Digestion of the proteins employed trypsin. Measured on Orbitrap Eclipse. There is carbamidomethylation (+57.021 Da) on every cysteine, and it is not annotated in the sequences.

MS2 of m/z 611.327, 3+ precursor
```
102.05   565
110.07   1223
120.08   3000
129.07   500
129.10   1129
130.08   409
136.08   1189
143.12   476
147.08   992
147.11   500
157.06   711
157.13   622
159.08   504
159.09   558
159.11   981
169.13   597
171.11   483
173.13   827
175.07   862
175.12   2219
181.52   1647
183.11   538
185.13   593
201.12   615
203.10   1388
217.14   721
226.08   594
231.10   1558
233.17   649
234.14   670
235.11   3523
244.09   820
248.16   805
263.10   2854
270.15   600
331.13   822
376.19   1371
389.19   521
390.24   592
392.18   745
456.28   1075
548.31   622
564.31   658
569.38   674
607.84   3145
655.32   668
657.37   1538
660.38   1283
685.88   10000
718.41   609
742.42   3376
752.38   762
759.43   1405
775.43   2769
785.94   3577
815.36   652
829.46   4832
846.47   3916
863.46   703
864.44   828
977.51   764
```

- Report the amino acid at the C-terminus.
  Arginine, R.

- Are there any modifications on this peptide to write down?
  Negative.

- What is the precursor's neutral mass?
  1830.959 Da, where the mass equals 3 times (m/z − 1.00728).

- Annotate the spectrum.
  175.12 -> y1 +R, 569.38 -> y5, 456.28 -> y7^2 +WR, 607.84 -> y10^2 +SSE, 657.37 -> y11^2 +V, 685.88 -> y12^2 +G, 742.42 -> y13^2 +L, 785.94 -> y14^2 +S, 829.46 -> y15^2 +S, 175.07 -> b2 +SS, 157.06 -> b2-H2O, 244.09 -> b3-H2O, 331.13 -> b4-H2O, 147.08 -> a2, 143.12 -> int LG-CO, 157.13 -> int LA-CO, 171.11 -> int LG, 173.13 -> int SL-CO, 183.11 -> int SL-H2O, 185.13 -> int LA, 201.12 -> int SL, 102.05 -> E immonium, 159.09 -> W immonium

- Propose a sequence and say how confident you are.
  SSSSLGVSSEWRPLLAR, probability 99%

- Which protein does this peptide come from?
  Alpha-1,3-mannosyl-glycoprotein 2-beta-N-acetylglucosaminyltransferase (TGME49_266310, S8F2D0), residues 442 to 458.

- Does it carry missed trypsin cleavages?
  It has none.